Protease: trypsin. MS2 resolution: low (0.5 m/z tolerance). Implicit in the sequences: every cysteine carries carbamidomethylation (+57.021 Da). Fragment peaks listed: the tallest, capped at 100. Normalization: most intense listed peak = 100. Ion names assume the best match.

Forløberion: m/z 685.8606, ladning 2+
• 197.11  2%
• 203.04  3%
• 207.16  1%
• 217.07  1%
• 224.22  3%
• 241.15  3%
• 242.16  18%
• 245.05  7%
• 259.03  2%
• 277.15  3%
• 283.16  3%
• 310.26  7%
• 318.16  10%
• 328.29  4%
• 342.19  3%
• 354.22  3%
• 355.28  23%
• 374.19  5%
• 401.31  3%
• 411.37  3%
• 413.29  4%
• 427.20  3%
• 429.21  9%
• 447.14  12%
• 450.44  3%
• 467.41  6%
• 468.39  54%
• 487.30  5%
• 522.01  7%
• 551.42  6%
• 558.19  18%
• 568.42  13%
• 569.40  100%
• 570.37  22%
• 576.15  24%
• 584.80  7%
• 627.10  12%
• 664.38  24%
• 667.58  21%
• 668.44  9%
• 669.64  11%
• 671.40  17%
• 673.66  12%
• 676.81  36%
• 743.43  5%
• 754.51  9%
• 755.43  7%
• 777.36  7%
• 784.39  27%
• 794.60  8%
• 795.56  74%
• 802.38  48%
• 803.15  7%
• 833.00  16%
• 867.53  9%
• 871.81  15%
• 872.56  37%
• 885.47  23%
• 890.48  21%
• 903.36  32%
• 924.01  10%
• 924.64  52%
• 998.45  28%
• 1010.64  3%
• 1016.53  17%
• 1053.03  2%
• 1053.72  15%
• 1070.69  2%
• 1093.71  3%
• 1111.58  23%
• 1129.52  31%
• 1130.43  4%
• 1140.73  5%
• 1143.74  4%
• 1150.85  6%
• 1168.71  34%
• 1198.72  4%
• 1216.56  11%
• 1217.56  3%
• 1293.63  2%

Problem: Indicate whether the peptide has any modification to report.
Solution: Yes: a heavy SILAC label on K12.

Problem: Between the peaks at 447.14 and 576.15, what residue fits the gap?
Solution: Delta = 129.01; match: glutamate (E) (residue mass 129.04).

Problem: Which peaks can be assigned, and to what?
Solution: y(2)+ +SK[+8.0142] = 242.16 | y(3)+ +L = 355.28 | y(4)+ +L = 468.39 | y(5)+ +T = 569.40 | y(7)+ +LL = 795.56 | y(8)+ +E = 924.64 | y(9)+ +E = 1053.72 | y(10)+ +D = 1168.71 | y(10)++ = 584.80 | b(2)+ +SD = 203.04 | b(3)+ +D = 318.16 | b(4)+ +E = 447.14 | b(5)+ +E = 576.15 | b(7)+ +LL = 802.38 | b(8)+ +T = 903.36 | b(9)+ +L = 1016.53 | b(10)+ +L = 1129.52 | b(11)+ +S = 1216.56 | y(2)-H2O+ = 224.22 | y(4)-H2O+ = 450.44 | y(5)-H2O+ = 551.42 | y(6)-H2O+ = 664.38 | b(4)-H2O+ = 429.21 | b(5)-H2O+ = 558.19 | b(7)-H2O+ = 784.39 | b(8)-H2O+ = 885.47 | b(9)-H2O+ = 998.45 | b(10)-H2O+ = 1111.58 | b(11)-H2O+ = 1198.72 | parent-H2O++ = 676.81 | y(5)+ isotope = 570.37 | b(10)+ isotope = 1130.43 | b(11)+ isotope = 1217.56

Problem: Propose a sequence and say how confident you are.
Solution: SDDEELLTLLSK[+8.0142] (99%)

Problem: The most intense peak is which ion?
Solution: Ion: y(5)+. m/z: 569.40. Corresponds to the last 5 residues (TLLSK), charge 1+.

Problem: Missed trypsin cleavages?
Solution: Missed cleavages: none.

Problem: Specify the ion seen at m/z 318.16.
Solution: m/z 318.16 corresponds to b(3)+, i.e. the first 3 residues (SDD), charge 1+.